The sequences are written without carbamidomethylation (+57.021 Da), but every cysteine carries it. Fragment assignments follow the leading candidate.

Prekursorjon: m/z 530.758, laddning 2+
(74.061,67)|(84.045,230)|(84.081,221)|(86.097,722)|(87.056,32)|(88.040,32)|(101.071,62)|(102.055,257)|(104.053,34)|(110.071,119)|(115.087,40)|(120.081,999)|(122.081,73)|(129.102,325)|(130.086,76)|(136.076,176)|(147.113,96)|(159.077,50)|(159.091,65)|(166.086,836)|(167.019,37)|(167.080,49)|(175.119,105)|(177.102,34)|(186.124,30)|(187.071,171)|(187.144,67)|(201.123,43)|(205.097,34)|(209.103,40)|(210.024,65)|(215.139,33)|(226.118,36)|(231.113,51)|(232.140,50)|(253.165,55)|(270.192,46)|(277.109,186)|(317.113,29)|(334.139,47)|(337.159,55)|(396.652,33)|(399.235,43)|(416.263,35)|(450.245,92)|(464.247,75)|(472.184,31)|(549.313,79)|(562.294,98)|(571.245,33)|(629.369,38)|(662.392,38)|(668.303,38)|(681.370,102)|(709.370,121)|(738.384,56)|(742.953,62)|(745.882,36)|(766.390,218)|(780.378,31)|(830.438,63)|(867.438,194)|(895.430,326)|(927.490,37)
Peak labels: immonium F = 120.08, y1 = 166.09, immonium L/I = 86.10, b7 = 895.43, immonium E = 102.06, immonium E-H2O = 84.05, b6 = 766.39, a7 = 867.44, immonium Y = 136.08, GE internal = 187.07, b5 = 709.37, a5 = 681.37, b4 = 562.29, b2-NH3 = 253.17, GE-CO internal = 159.08, y3-H2O = 334.14, b2 = 270.19, b3 = 399.24, FG internal = 205.10, FG-CO internal = 177.10
Top hit: IREYFGEF
Probability correct: 0.98
Theoretical neutral mass: 1059.5025 Da
Bonds covered: 6 of 7
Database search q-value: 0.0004
From protein: Heterogeneous nuclear ribonucleoprotein A/B (HNRNPAB, Q99729)
Organism: Homo sapiens
Measured neutral mass: 1059.501 Da
Cleavage: one end was not made by the enzyme
Order not fixed by the main ion series: I1-R2

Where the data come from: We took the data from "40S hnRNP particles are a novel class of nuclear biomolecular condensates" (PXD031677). Derived from Homo sapiens. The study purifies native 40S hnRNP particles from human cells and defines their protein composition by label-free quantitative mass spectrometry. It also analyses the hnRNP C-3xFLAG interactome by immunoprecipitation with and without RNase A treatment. Peptides were generated by digestion with trypsin.